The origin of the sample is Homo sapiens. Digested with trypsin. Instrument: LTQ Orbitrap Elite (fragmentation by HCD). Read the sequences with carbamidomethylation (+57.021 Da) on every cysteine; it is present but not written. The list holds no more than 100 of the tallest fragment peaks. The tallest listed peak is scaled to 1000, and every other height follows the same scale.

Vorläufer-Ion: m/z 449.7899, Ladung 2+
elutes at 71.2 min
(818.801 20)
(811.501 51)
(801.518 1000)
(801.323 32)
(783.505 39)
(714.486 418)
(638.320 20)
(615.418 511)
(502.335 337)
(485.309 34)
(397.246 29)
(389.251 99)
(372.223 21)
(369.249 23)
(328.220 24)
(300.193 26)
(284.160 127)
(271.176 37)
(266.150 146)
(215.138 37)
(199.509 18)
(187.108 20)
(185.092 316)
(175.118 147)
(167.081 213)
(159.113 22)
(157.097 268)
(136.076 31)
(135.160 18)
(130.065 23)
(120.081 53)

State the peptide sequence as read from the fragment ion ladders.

Converting the precursor at m/z 449.7899 (2+) to neutral mass gives 897.565 Da.

Take water plus a proton (19.018) as the start and read the y series from the C-terminus:
y1 175.118: +156.100 = R
y3 389.251: +214.133 = a gap, perhaps L/I + T
y4 502.335: +113.084 = L/I
y5 615.418: +113.083 = L/I
y6 714.486: +99.068 = V
y7 801.518: +87.032 = S
Gap between the last y ion and the whole peptide (MH+): 97.05 = P

b series (read from the N-terminus; start 1.007, a proton):
b2 185.092: +184.085 = a gap, perhaps P + S
b3 284.160: +99.068 = V
b4 397.246: +113.086 = L/I

Combined: PSVLL{214.133}R. These steps give only the mass of each gap. Any L could be I.

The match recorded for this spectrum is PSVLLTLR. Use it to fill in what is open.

Gap 214.133 -> TL (214.132)
Whole peptide: calculated 897.565 Da, measured 897.565.

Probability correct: 0.99
Annotation: 801.52 [y7], 615.42 [y5], 714.49 [y6], 502.34 [y4], 185.09 [b2], 157.10 [a2], 167.08 [b2-H2O], 175.12 [y1], 266.15 [b3-H2O], 284.16 [b3], 389.25 [y3], 783.51 [y7-H2O], 271.18 [y2-NH3], 215.14 [internal LT], 485.31 [y4-NH3], 397.25 [b4], 300.19 [internal SVL], 369.25 [a4], 159.11 [internal SV-CO], 372.22 [y3-NH3], 187.11 [internal SV]